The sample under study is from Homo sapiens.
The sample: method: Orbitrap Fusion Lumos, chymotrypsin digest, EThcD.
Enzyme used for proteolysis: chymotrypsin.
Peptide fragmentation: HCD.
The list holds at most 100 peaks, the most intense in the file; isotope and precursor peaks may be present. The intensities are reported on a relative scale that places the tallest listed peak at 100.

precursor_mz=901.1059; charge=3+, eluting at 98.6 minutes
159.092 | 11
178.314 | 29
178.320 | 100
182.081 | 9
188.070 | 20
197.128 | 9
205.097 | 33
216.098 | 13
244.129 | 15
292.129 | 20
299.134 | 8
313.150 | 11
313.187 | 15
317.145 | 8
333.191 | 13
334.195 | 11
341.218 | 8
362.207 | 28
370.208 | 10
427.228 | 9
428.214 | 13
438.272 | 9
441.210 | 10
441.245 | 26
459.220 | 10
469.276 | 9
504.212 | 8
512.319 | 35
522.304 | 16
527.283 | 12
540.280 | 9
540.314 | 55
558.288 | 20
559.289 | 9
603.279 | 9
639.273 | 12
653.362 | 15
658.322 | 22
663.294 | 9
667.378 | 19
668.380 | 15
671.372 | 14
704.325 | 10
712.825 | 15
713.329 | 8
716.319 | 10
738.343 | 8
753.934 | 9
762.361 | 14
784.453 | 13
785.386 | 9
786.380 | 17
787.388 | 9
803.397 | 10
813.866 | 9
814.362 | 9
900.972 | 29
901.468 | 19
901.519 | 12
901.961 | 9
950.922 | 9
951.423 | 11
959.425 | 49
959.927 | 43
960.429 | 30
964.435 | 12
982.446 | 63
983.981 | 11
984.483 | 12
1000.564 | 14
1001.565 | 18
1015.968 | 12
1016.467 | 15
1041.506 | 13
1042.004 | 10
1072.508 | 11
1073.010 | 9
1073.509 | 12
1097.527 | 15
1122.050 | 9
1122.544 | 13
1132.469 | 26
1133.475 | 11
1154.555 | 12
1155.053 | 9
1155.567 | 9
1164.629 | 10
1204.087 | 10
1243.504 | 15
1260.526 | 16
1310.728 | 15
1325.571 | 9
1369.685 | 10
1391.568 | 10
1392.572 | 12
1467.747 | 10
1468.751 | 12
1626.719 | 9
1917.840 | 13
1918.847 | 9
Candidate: unassigned